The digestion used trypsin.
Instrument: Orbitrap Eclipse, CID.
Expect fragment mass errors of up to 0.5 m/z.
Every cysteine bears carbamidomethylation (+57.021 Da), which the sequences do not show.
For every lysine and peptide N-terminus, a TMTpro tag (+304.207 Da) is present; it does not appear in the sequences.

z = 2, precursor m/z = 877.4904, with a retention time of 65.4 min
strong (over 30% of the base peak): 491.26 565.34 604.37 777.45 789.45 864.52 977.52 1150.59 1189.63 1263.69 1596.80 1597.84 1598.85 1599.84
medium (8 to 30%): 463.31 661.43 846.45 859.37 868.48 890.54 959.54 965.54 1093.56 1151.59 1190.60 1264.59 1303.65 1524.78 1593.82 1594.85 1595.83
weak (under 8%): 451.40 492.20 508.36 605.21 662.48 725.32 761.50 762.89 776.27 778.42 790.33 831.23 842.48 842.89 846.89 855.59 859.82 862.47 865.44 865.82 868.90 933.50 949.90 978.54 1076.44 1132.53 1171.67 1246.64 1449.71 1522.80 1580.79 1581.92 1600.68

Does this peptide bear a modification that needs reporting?
The answer is no.

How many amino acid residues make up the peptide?
Peptide length = 11 residues.

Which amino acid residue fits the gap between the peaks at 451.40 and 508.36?
The spacing comes out at 56.96. That corresponds to glycine (G), residue mass 57.02.

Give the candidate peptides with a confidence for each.
WIGQTSPDGGK
Reliability: 99%

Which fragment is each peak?
y1 = 451.40 | a1 = 463.31 | b1 = 491.26 | b1 M+1 = 492.20 | y2 = 508.36 | y3 = 565.34 | b2 = 604.37 | b2 M+1 = 605.21 | b3 = 661.43 | b3 M+1 = 662.48 | a4 = 761.50 | y5 = 777.45 | y5 M+1 = 778.42 | b4 = 789.45 | b4 M+1 = 790.33 | y6-H2O = 846.45 | a5 = 862.47 | y6 = 864.52 | y6 M+1 = 865.44 | precursor-H2O(2+) = 868.48 | b5 = 890.54 | b6-H2O = 959.54 | y7 = 965.54 | b6 = 977.52 | b6 M+1 = 978.54 | y8 = 1093.56 | y9-H2O = 1132.53 | y9 = 1150.59 | y9 M+1 = 1151.59 | b8-H2O = 1171.67 | b8 = 1189.63 | b8 M+1 = 1190.60 | y10 = 1263.69 | y10 M+1 = 1264.59 | b10 = 1303.65

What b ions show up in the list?
b1, b2, b3, b4, b5, b6, b8 and b10.